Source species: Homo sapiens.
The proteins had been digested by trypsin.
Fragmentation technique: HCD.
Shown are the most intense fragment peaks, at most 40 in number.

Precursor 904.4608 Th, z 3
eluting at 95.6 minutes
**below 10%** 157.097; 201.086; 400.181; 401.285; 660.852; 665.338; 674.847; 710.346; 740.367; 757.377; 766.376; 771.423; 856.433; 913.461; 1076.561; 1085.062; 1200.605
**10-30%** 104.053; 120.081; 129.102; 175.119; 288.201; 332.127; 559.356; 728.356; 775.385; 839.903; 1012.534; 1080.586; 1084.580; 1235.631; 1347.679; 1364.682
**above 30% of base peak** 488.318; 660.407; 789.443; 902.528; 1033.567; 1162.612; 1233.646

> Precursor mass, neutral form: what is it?
2710.361 Da, which is the difference m/z − 1.00728 multiplied by 3.

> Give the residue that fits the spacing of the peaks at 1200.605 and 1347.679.
With a residue mass of 147.068, phenylalanine (F) matches the gap of 147.074.

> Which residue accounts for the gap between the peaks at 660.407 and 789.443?
The distance between the peaks is 129.036, which fits the residue mass of glutamate (E), 129.043.

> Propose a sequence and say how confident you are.
VGAGDSQLKGVSTFMAEMLETASILR
Confidence in the match: 99%

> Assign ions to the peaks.
789.443 y7
902.528 y8
660.407 y6
1033.567 y9
1162.612 y10
1233.646 y11
488.318 y4
559.356 y5
120.081 immonium F
1364.682 y12
839.903 b17²⁺
1012.534 b11
175.119 y1
288.201 y2
332.127 int. MAE
728.356 b8
1347.679 b14
775.385 b16²⁺
104.053 immonium M
129.102 a2
157.097 b2
400.181 b5
401.285 y3
201.086 int. AE
771.423 y7-H2O
913.461 b10
766.376 b16-H2O²⁺
665.338 b14-H2O²⁺
1200.605 b13
710.346 b8-H2O

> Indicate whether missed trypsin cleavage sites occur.
Total missed: 1 (after K9).

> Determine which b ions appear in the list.
b2, b5, b8, b10, b11, b13, b14, b16 and b17.

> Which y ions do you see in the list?
y1, y2, y3, y4, y5, y6, y7, y8, y9, y10, y11 and y12.

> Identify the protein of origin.
DNA mismatch repair protein Msh2 (MSH2, P43246), residues 712 to 737.